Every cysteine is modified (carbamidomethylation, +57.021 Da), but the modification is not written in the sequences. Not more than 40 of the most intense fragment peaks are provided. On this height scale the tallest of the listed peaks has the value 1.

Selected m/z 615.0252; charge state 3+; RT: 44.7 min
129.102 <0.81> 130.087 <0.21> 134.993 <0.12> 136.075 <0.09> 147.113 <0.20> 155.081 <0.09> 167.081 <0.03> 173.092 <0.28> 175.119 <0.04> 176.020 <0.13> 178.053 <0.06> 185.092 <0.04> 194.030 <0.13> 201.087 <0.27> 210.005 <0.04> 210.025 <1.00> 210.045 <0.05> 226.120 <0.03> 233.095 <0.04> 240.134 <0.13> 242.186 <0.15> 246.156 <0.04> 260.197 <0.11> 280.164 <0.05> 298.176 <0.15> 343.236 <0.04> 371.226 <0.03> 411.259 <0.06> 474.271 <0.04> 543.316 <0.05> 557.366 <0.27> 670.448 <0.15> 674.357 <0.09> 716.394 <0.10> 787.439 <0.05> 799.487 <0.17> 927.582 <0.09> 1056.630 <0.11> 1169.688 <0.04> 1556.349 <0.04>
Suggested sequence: AELKTMIEKELPSLLK
Certainty: very high, 99%
Other candidates: none found
Formula: C83H147N19O25S | Monoisotopic mass: 1842.0536 Da | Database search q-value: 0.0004 | From protein: Protein S100-P (LOC106608552, A0A1S3SCC1) | Observed mass: 1842.054 Da | Order taken from the database: A1-E2, L3-T5, P12-L14
Assigned peaks:
129.102 y1-H2O
130.087 y1-NH3
147.113 y1
173.092 a2
201.087 b2
242.186 y2-H2O
260.197 y2
280.164 int(LPS-H2O)
298.176 int(LPS)
343.236 int(LKT)
371.226 int(ELK)
411.259 int(LPSL)
474.271 int(LKTM)
543.316 b5
557.366 y5
670.448 y6
674.357 b6
787.439 b7
799.487 y7
927.582 y8
1056.630 y9

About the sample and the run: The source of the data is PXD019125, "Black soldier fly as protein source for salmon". Sample species: Salmo salar. The study tested how diets with graded levels of black soldier fly larvae meal or paste, replacing part of the protein of a fishmeal and plant protein control diet, affect gut health, immune response and the skin mucus proteome of pre-smolt Atlantic salmon. Seven diets (two controls, three larvae meal levels, two larvae paste levels) were fed to triplicate tanks for seven weeks, and skin mucus from three fish per diet was analysed by label-free proteomics. Experimental condition: material: skin mucus; time: 7 weeks of feeding. Proteins were cut into peptides with trypsin. Instrument: Q Exactive; fragmentation: HCD.